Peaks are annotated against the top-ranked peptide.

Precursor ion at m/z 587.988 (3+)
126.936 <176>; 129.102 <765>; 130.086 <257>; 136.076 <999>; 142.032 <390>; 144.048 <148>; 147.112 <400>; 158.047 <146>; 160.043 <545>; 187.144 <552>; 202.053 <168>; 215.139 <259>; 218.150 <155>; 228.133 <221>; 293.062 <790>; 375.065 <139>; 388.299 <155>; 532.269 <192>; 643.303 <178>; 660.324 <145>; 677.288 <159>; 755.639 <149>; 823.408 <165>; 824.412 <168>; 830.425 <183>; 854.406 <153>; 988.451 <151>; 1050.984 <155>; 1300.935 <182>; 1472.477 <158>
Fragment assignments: 147.112 = y1, 218.150 = y2, 532.269 = y5, 660.324 = y6, 823.408 = y7, 129.102 = y1-H2O, 130.086 = y1-NH3, 643.303 = y6-NH3, 136.076 = immonium Y, 824.412 = y7+i
Candidates:
#1 KALTLNLNAYQQADAK, 90%
Modifications: none; Intensity explained: 41%; Cleavages seen: 5 of 15; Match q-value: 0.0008; Protein match: Tetratricopeptide repeat-containing protein (SAMN05444388_10838, A0A1M5R707); Position in protein: 360-375; Neutral mass: 1760.942 Da

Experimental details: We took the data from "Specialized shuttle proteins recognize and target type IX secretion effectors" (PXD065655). The biological material was derived from Flavobacterium johnsoniae. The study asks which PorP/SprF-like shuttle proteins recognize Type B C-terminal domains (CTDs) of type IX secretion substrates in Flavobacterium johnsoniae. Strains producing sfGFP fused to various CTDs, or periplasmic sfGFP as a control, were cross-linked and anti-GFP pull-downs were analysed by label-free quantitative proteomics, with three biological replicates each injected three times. Experimental condition: strain: CJ1827 (streptomycin-resistant derivative of ATCC 17061); material: cell lysate; medium: Casitone Yeast Extract (CYE); extract: anti-GFP co-immunoprecipitation after DSSO cross-linking. Cleaved with trypsin. The instrument used was Q Exactive Plus. Charge deconvolution was applied to those fragments whose charge was readable.